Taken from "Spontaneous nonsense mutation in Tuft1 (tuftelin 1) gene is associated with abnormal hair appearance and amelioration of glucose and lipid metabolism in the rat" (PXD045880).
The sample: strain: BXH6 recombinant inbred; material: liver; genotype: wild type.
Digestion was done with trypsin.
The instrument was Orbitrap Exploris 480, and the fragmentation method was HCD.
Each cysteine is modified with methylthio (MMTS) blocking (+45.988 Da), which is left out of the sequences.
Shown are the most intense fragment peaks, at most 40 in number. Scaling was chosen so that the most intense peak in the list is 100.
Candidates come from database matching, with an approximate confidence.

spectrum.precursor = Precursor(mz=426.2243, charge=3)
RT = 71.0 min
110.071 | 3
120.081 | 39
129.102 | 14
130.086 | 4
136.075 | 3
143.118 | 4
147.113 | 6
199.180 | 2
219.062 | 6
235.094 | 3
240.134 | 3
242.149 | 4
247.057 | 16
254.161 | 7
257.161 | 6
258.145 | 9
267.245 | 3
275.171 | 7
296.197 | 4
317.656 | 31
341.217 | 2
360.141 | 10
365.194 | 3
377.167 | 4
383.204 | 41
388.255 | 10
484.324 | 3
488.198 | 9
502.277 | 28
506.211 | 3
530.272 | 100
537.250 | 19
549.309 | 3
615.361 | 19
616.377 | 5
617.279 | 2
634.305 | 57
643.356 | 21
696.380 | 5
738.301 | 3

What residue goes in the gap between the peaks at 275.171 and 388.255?
The separation is 113.084, consistent with leucine or isoleucine (L/I) at residue mass 113.084.

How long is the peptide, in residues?
10 residues.

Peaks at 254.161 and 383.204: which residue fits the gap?
The interval measures 129.043 and matches glutamate (E), residue mass 129.043.

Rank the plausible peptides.
RPEFLPCLQK (prob. 99%)

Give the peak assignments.
imm(F) at 120.081; y1-H2O at 129.102; y1-NH3 at 130.086; y1 at 147.113; internal PC-CO at 219.062; internal LQ at 242.149; internal PC at 247.057; b2 at 254.161; y2-H2O at 257.161; y2-NH3 at 258.145; y2 at 275.171; y5^2 at 317.656; internal LPC at 360.141; b3-H2O at 365.194; b3 at 383.204; y3 at 388.255; internal PCLQ at 488.198; a4 at 502.277; b4 at 530.272; y4 at 537.250; a5 at 615.361; y5-NH3 at 617.279; y5 at 634.305; b5 at 643.356

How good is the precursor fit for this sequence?
theoretical_mz=426.2229; error=+3.4 ppm.

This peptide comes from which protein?
Lanosterol synthase (Lss, P48450), residues 405 to 414.